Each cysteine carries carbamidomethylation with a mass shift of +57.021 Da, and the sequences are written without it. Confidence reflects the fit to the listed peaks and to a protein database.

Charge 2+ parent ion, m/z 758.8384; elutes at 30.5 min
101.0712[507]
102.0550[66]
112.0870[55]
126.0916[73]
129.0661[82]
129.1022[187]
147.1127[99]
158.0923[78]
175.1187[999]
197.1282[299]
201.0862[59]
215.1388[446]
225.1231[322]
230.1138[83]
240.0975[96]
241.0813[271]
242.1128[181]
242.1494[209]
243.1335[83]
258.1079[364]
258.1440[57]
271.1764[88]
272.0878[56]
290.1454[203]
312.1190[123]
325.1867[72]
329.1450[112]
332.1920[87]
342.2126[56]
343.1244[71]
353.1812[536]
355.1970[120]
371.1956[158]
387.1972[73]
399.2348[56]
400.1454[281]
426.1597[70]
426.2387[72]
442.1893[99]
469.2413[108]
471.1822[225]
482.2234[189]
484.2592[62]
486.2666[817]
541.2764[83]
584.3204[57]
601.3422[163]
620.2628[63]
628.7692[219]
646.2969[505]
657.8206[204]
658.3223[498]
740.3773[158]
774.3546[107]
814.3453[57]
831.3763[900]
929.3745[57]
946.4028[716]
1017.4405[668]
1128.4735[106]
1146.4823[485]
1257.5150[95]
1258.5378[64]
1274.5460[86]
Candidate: ELQEADGQCPVDR
Conf.: 99%
Chemical formula: C60H97N19O25S
Theoretical neutral mass: 1515.6624 Da
Error: -0.1 ppm
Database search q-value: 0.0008
From protein: Lysophosphatidic acid phosphatase type 6 (ACP6, Q9NPH0)
Organism: Homo sapiens
Neutral mass: 1515.662 Da
Peptide ends: one end was not made by the enzyme
Fragment matches: 175.1187 y1, 831.3763 y7, 486.2666 y4, 946.4028 y8, 1017.4405 y9, 353.1812 b3-H2O, 101.0712 imm. Q, 646.2969 y5, 1146.4823 y10, 215.1388 a2, 258.1079 internal QE, 225.1231 b2-H2O, 197.1282 internal PV, 628.7692 y11-H2O++, 242.1494 internal LQ, 290.1454 y2, 482.2234 b4-H2O, 371.1956 b3, 329.1450 internal QEA, 469.2413 y4-NH3, 774.3546 y6, 240.0975 internal QE-H2O, 1257.5150 y11-NH3, 1274.5460 y11, 230.1138 internal QE-CO, 243.1335 b2, 158.0923 y1-NH3, 102.0550 a1, 201.0862 internal EA, 929.3745 y8-NH3, 814.3453 y7-NH3, 112.0870 imm. R-NH3

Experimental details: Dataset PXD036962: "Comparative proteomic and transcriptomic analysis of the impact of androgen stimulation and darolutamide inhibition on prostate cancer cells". Sample species: Homo sapiens. Sample conditions: strain: VCaP; material: prostate cancer cell line. Enzyme used for proteolysis: trypsin. Which instrument and fragmentation? Q Exactive Plus and HCD.